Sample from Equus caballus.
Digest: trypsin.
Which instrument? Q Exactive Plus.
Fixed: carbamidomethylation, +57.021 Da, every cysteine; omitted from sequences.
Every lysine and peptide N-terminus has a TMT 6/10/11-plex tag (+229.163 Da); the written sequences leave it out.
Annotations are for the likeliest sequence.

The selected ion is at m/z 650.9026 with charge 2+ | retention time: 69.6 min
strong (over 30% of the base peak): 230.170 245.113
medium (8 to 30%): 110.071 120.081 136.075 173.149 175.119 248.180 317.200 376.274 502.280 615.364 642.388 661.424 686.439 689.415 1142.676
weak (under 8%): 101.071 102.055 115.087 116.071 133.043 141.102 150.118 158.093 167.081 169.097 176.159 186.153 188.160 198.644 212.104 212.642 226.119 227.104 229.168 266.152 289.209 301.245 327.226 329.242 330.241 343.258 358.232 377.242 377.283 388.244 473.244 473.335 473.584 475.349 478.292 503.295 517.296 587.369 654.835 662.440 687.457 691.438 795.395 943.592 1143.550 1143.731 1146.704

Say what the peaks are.
376.274 = y_1, 475.349 = y_2, 686.439 = y_4, 317.200 = b_1, 388.244 = b_2, 502.280 = b_3, 615.364 = b_4, 289.209 = a_1, 587.369 = a_4, 642.388 = parent-NH3^2, 230.170 = intact tag

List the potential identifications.
1. SANLPNVK, firm